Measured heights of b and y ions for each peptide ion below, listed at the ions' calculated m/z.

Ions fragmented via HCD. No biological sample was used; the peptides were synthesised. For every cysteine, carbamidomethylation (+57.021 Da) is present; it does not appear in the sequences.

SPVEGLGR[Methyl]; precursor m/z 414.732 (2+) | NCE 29
185.092 36 b(2)
189.135 7 y(1)
246.156 5 y(2)
284.160 14 b(3)
322.690 1 y(6)++
359.240 4 y(3)
371.216 47 y(7)++
413.203 5 b(4)
416.262 60 y(4)
545.304 100 y(5)
644.373 69 y(6)
741.425 4 y(7)

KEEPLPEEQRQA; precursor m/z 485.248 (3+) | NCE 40
218.114 6 y(2)
258.145 31 b(2)
374.215 9 y(3)
387.187 69 b(3)
429.209 37 y(7)++
484.240 69 b(4)
502.273 77 y(4)
597.324 83 b(5)
631.316 100 y(5)
760.358 100 y(6)
857.411 94 y(7)

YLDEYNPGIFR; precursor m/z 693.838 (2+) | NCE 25
175.119 4 y(1)
277.155 36 b(2)
322.187 16 y(2)
392.182 21 b(3)
435.271 3 y(3)
492.293 4 y(4)
521.224 14 b(4)
555.764 1 y(9)++
589.346 66 y(5)
612.306 4 y(10)++
684.288 5 b(5)
703.389 42 y(6)
798.330 6 b(6)
866.452 37 y(7)
995.495 19 y(8)
1065.489 2 b(9)
1110.521 100 y(9)
1223.605 7 y(10)

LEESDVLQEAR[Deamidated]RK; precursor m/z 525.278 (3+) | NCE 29
147.113 6 y(1)
243.134 27 b(2)
372.177 2 b(3)
394.722 2 y(6)++
451.264 5 y(7)++
460.299 1 y(3)
500.799 7 y(8)++
531.336 3 y(4)
558.312 6 y(9)++
601.828 24 y(10)++
660.379 5 y(5)
666.349 100 y(11)++
673.304 2 b(6)
730.871 55 y(12)++
788.437 8 y(6)
901.521 6 y(7)
1271.611 1 b(11)

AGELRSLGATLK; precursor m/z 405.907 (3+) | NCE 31
129.066 12 b(2)
147.113 35 y(1)
258.108 2 b(3)
260.197 16 y(2)
361.245 5 y(3)
392.719 1 b(8)++
423.264 4 y(8)++
432.282 1 y(4)
478.762 1 b(10)++
479.806 38 y(9)++
489.303 13 y(5)
527.294 3 b(5)
544.327 28 y(10)++
572.838 100 y(11)++
614.326 3 b(6)
689.419 5 y(7)
727.410 3 b(7)
784.431 8 b(8)

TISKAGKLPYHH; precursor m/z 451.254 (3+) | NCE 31
156.077 100 y(1)
215.139 26 b(2)
277.130 45 y(4)++
293.136 20 y(2)
302.171 3 b(3)
333.672 5 y(5)++
400.255 8 b(8)++
456.199 13 y(3)
461.748 9 y(8)++
501.303 10 b(5)
525.796 7 y(9)++
553.252 83 y(4)
558.325 3 b(6)
569.312 83 y(10)++
598.843 7 b(11)++
625.854 8 y(11)++
666.336 13 y(5)
686.420 14 b(7)
799.504 3 b(8)
851.452 13 y(7)
922.489 17 y(8)

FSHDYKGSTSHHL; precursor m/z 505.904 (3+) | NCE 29
132.102 11 y(1)
235.108 28 b(2)
269.161 83 y(2)
297.653 9 y(5)++
341.169 6 y(6)++
369.680 26 y(7)++
372.167 15 b(3)
389.680 23 b(6)++
406.220 11 y(3)
418.190 11 b(7)++
433.728 19 y(8)++
461.706 9 b(8)++
487.194 79 b(4)
515.259 89 y(9)++
572.773 49 y(10)++
594.299 17 y(5)
624.276 87 b(11)++
641.302 100 y(11)++
650.257 26 b(5)
681.331 21 y(6)
684.818 79 y(12)++
692.805 17 b(12)++
738.353 81 y(7)
778.352 9 b(6)
1029.511 9 y(9)

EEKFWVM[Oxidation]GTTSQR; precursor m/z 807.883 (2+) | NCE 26
387.187 12 b(3)
390.210 12 y(3)
491.257 18 y(4)
534.256 59 b(4)
649.326 35 y(6)
678.840 76 y(11)++
720.335 24 b(5)
743.361 35 y(12)++
796.362 65 y(7)
819.404 24 b(6)
895.430 59 y(8)
1081.510 100 y(9)
1228.578 82 y(10)

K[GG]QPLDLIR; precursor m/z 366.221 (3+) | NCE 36
175.119 62 y(1)
186.106 2 b(2)++
201.147 1 y(3)++
288.203 27 y(2)
363.729 3 y(6)++
371.204 19 b(2)
401.287 67 y(3)
468.257 4 b(3)
516.314 100 y(4)
629.398 39 y(5)
726.451 35 y(6)

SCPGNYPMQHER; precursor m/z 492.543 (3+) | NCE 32
175.119 8 y(1)
248.070 27 b(2)
304.162 5 y(2)
399.190 17 y(6)++
441.220 13 y(3)
480.721 6 y(7)++
537.743 3 y(8)++
566.254 11 y(9)++
569.279 12 y(4)
614.780 32 y(10)++
700.320 10 y(5)
797.372 100 y(6)
960.436 12 y(7)
1074.479 7 y(8)
1131.500 13 y(9)

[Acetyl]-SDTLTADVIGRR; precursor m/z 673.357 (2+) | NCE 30
175.119 29 y(1)
245.077 2 b(2)
331.220 1 y(2)
346.124 36 b(3)
358.214 5 y(6)++
388.242 5 y(3)
393.733 4 y(7)++
444.257 9 y(8)++
459.209 12 b(4)
500.799 7 y(9)++
501.326 4 y(4)
551.322 100 y(10)++
560.256 9 b(5)
600.394 14 y(5)
608.836 4 y(11)++
715.421 3 y(6)
786.458 3 y(7)
887.506 4 y(8)
1000.590 1 y(9)
1171.595 3 b(11)

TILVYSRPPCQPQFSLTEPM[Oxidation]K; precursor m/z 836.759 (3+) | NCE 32
147.113 5 y(1)
215.139 100 b(2)
294.148 4 y(2)
328.223 51 b(3)
391.201 68 y(3)
427.292 7 b(4)
520.244 4 y(4)
597.297 6 y(10)++
621.291 7 y(5)
734.375 3 y(6)
821.407 7 y(7)
833.488 13 b(7)
838.395 13 y(14)++
916.445 4 y(15)++
959.961 13 y(16)++
968.476 8 y(8)
1041.493 38 y(17)++
1059.538 26 b(18)++
1091.027 21 y(18)++
1108.064 1 b(19)++
1147.569 26 y(19)++
1187.624 1 b(10)
1193.587 8 y(10)
1315.683 5 b(11)
1675.782 4 y(14)

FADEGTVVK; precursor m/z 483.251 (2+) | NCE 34
147.113 54 y(1)
219.113 34 b(2)
246.181 33 y(2)
334.140 11 b(3)
345.250 17 y(3)
446.297 4 y(4)
503.319 28 y(5)
632.361 30 y(6)
747.388 100 y(7)
818.425 67 y(8)

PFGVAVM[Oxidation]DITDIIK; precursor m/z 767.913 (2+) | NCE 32
147.113 27 y(1)
245.128 58 b(2)
260.197 25 y(2)
302.150 100 b(3)
373.281 18 y(3)
401.218 55 b(4)
472.255 46 b(5)
482.755 2 y(8)++
488.308 14 y(4)
532.289 5 y(9)++
567.807 4 y(10)++
571.324 22 b(6)
589.356 23 y(5)
645.852 2 y(12)++
702.440 17 y(6)
718.359 6 b(7)
719.387 7 y(13)++
817.467 26 y(7)
833.386 13 b(8)
946.470 10 b(9)
964.502 51 y(8)
1047.518 4 b(10)
1063.570 42 y(9)
1134.608 77 y(10)
1162.545 25 b(11)
1233.676 10 y(11)
1275.629 7 b(12)
1290.697 49 y(12)
1437.766 10 y(13)